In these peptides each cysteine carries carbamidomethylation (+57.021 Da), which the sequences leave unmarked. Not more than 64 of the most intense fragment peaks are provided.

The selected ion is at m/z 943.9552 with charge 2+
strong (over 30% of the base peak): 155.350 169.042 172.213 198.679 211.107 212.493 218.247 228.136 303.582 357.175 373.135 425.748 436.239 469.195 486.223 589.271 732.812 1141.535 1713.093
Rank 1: LNEEIFEFSNDITTSK (0.90)
Molecular formula: C83H127N19O31; Precursor mass error: +0.7 ppm; Explained intensity: 46%; Bonds covered: 5 of 15; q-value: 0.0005; Protein's organism: Anncaliia algerae; Order not fixed by the main ion series: L1-N2, I5-F6, E7-I12, T13-K16
Explained peaks:
b2-NH3 211.107
b2 228.136
b3 357.175
int(NEE) 373.135
y4 436.239
b4-NH3 469.195
b4 486.223
y10 1141.535

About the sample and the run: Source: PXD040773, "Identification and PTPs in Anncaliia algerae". In terms of species, the sample is from Anncaliia algerae. Conditions of this sample: material: purified polar tubes from germinated spores; extract: sequential extract: 2.5% SDS, then 2.5% SDS with 100 mM DTT. The digest was prepared with trypsin. The mass spectrometer used was Q Exactive HF, with HCD as the fragmentation method.